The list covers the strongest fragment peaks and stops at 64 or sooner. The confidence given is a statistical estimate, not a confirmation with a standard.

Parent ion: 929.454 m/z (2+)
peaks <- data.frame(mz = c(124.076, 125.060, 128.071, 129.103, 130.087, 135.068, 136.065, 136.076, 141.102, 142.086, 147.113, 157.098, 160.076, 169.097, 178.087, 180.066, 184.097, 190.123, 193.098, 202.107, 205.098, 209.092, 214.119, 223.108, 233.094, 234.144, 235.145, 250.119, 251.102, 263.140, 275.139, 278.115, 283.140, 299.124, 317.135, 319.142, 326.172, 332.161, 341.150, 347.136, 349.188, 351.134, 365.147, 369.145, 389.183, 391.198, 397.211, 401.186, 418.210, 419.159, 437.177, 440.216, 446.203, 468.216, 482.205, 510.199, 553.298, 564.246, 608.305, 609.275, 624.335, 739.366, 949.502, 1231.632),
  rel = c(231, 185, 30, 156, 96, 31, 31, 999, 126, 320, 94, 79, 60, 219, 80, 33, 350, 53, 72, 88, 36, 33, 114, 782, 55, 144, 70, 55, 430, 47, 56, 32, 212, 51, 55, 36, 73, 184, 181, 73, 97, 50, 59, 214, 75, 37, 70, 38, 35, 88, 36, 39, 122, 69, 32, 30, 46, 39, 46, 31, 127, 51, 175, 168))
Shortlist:
* SYVGGYPANPLDNLYSK 99%
Modified residues: none | Explained intensity: 63% | Backbone bonds with an ion: 8 of 16 | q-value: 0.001 | Precursor neutral mass: 1856.893 Da
What each peak is:
129.10 y1-H2O
130.09 y1-NH3
136.08 immonium Y
141.10 int. PA-CO
147.11 y1
157.10 int. VG
169.10 int. PA
214.12 int. VGG
223.11 a2
233.09 b2-H2O
234.14 y2
235.15 int. YV-CO
251.10 b2
263.14 int. YV
278.12 int. GGY
283.14 int. PAN
326.17 int. PLD
332.16 b3-H2O
389.18 b4-H2O
391.20 int. NLY
397.21 y3
440.22 int. NPLD
446.20 b5-H2O
553.30 int. PLDNL
608.31 int. PANPLD
609.28 b6-H2O
624.34 y5
739.37 y6
949.50 y8
1231.63 y11

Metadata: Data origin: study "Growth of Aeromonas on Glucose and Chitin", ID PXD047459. Species listed for the study: Aeromonas bestiarum and Aeromonas rivuli. Sample conditions: strain: DSM 13956; material: culture supernatant (secretome); medium: M9 minimal medium with amorphous chitin 0.5 g/L. Digested with trypsin. Measured on Q Exactive HF (HCD).